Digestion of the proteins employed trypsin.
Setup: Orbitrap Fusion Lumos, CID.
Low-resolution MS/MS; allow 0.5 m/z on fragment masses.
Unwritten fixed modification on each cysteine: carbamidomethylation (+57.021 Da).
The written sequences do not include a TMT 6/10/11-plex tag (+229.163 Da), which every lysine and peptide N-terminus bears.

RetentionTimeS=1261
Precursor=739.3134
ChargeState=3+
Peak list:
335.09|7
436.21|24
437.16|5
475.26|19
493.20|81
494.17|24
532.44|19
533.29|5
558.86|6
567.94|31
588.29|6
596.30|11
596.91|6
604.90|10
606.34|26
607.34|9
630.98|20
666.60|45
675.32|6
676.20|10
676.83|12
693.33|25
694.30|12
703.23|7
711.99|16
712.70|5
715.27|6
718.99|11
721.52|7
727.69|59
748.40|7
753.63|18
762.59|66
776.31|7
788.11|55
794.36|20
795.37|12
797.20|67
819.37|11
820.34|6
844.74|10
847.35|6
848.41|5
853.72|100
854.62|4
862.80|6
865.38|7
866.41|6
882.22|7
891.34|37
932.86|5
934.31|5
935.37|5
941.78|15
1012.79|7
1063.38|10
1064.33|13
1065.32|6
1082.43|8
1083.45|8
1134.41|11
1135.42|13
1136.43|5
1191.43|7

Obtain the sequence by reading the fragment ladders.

The 3+ precursor at m/z 739.3134 corresponds to a neutral mass of 2214.918 Da.

y series from the C-terminal end, starting value H2O + H+ (19.018):
y2 335.09: +316.07 = a gap that may be C(+57.02) + R (this step gives no order)
y3 436.21: +101.12 = T
y4 493.20: +56.99 = G
y5 606.34: +113.14 = L/I
y6 693.33: +86.99 = S
y7 794.36: +101.03 = T
y8 865.38: +71.02 = A
y10 1082.43: +217.05 = a gap that may be C(+57.02) + G (this step gives no order)
Difference between MH+ and the last y ion: 1133.50 = an unread stretch

The b ions, taken from the N-terminus, build up from a proton (1.007):
b 748.40: +747.39 = an unread stretch
b 819.37: +70.97 = A
b 934.31: +114.94 = D
b 1063.38: +129.07 = E
b 1134.41: +71.03 = A
b 1191.43: +57.02 = G

From b 1191.43, y 865.38 and the neutral mass: 160.12 = C(+57.02)

That gives [747.39]ADEAGCATSLGT[316.07]; these steps do not settle the rest. Any L could be I.

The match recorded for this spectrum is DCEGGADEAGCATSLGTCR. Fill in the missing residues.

747.39 = (tmt)-DC(cam)EGG (calculated 747.306)
316.07 = C(cam)R (calculated 316.132)
Whole peptide: calculated 2214.914 Da, measured 2214.918.

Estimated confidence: firm, 99%
Fragment annotation:
335.09 y2
436.21 y3
493.20 y4
606.34 y5
693.33 y6
794.36 y7
865.38 y8
1082.43 y10
748.40 b5
819.37 b6
934.31 b7
1063.38 b8
1134.41 b9
567.94 b9^2
1191.43 b10
596.30 b10^2
711.99 b12^2
762.59 b13^2
891.34 b16^2
941.78 b17^2
475.26 y4-18
588.29 y5-18
675.32 y6-18
776.31 y7-18
558.86 b9-18^2
676.20 b11^2 or y6-17
437.16 y3 isotope
494.17 y4 isotope
607.34 y5 isotope
694.30 y6 isotope
795.37 y7 isotope
820.34 b6 isotope